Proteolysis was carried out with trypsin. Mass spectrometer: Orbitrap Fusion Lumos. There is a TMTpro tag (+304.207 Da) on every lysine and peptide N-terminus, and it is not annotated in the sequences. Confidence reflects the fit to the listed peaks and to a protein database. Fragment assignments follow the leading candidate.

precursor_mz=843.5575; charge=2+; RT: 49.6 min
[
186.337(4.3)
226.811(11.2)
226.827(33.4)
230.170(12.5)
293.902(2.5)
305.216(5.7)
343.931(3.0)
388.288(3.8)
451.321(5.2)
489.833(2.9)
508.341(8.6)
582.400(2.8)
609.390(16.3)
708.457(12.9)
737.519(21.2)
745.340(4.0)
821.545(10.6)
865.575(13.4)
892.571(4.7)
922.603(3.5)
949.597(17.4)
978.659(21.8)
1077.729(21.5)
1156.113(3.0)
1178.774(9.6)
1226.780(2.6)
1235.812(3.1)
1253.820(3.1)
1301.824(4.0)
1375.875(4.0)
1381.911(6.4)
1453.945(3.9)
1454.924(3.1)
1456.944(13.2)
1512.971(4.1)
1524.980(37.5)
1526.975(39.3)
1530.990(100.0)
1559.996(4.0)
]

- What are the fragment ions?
  305.22 whole tag; 451.32 y1; 489.83 b4 2+; 508.34 y2; 609.39 y3; 708.46 y4; 737.52 b1; 821.55 y5; 865.58 b3; 892.57 y6; 949.60 y7; 978.66 b4; 1077.73 b5; 1178.77 b6

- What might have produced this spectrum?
  KGAIVTGK (99%)

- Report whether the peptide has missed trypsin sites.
  1, C-terminal to K1.

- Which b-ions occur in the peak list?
  b1, b3, b4, b5 and b6.

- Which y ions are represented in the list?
  y1, y2, y3, y4, y5, y6 and y7.